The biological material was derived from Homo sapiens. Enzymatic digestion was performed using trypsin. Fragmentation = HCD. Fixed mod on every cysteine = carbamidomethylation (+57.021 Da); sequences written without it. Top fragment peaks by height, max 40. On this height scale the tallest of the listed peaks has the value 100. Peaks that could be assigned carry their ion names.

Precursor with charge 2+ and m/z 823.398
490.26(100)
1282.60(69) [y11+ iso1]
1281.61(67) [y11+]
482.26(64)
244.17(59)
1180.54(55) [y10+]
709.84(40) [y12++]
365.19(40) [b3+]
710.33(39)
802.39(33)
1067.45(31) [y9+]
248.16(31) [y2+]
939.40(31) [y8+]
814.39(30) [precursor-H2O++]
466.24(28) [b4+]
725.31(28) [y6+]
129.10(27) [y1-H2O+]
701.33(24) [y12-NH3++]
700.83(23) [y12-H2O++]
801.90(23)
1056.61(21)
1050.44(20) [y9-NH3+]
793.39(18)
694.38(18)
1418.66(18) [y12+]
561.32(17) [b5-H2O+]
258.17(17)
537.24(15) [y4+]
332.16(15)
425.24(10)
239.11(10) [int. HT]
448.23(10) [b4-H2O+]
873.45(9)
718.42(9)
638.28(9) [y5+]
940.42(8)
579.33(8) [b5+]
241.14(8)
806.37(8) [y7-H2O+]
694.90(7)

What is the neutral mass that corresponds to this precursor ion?
The m/z less the proton mass (1.00728), all multiplied by 2, is 1644.781 Da.

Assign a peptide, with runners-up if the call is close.
(carb)-AIHTLQDVSTCETK
Certainty: 99%
Lower-ranked matches: none

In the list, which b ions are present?
b3, b4 and b5.